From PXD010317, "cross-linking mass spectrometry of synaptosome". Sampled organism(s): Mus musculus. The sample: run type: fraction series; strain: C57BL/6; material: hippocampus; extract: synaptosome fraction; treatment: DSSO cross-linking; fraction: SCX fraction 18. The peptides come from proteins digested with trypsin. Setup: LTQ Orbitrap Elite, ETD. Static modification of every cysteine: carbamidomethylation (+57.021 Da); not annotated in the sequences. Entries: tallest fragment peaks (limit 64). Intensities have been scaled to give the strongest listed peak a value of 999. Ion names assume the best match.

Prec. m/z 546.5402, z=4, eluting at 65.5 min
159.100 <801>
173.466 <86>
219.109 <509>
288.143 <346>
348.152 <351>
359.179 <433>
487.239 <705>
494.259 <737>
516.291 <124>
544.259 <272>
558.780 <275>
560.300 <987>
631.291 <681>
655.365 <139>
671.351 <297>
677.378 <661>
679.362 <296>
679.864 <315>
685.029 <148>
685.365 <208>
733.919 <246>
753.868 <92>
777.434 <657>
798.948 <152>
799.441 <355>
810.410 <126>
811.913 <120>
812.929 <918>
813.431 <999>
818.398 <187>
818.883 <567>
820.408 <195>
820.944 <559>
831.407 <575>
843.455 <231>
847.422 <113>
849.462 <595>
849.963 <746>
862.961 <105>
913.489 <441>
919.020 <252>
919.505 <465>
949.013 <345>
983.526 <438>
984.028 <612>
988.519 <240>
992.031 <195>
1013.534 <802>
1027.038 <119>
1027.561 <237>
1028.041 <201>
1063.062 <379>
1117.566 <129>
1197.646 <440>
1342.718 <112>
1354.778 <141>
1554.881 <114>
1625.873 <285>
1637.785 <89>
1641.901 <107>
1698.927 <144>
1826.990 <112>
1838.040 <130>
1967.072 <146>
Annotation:
813.431  z15++ isotope
560.300  c5
812.929  z15++
1013.534  c19++
159.100  z1
849.963  c16++ isotope
494.259  z9++
487.239  z4
631.291  z6
677.378  c12++
777.434  c14++
984.028  z18++ isotope
849.462  c16++
831.407  z8
820.944  c15++
219.109  c2
913.489  c17++
1197.646  c11
983.526  z18++
359.179  z3
348.152  c3
288.143  z2
949.013  c18++
671.351  z12++
558.780  z10++
544.259  z5
733.919  c13++
988.519  z9+H
843.455  c8
685.365  z19+++ isotope
685.029  z19+++
1027.038  z19++
847.422  y8
Ranked matches:
#1 NSELVSPVKPERLSSGQAER - 0.99
Modifications: none | Precursor mass error: -1.2 ppm | Bond coverage: 15 of 19 | From protein: G protein-regulated inducer of neurite outgrowth 1 (Gprin1, Q3UNH4) | Position in protein: 364-383 | Protein's organism: Mus musculus | Precursor neutral mass: 2182.132 Da